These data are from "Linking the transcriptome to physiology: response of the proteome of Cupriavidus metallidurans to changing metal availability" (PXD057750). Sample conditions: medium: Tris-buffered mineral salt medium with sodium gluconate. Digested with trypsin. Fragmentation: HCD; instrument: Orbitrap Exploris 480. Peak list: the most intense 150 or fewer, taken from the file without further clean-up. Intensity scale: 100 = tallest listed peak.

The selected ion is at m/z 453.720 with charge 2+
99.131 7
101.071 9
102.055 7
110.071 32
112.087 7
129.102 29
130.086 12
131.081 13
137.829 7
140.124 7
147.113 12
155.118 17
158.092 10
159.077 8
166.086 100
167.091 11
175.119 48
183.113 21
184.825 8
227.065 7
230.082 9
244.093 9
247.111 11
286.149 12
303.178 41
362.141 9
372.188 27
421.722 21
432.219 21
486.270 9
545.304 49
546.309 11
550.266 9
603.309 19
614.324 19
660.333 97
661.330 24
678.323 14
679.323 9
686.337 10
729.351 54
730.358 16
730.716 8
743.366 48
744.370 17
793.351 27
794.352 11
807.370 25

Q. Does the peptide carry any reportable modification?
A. Yes, the peptide carries oxidation on M2.

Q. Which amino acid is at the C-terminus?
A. Arginine, R.

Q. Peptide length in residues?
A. Its length is 7 residues.

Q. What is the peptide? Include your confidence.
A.
1) VM(+15.99)DLEQR (0.99)

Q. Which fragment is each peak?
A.
- 101.071: Q immonium
- 102.055: E immonium
- 112.087: R-NH3 immonium
- 158.092: y1-NH3
- 175.119: y1
- 183.113: b2-CH4SO
- 247.111: b2
- 286.149: y2-NH3
- 303.178: y2
- 362.141: b3
- 421.722: prec-CH4SO 2+
- 432.219: y3
- 545.304: y4
- 546.309: y4 13C
- 660.333: y5
- 661.330: y5 13C
- 743.366: y6-CH4SO
- 744.370: y6-CH4SO 13C
- 807.370: y6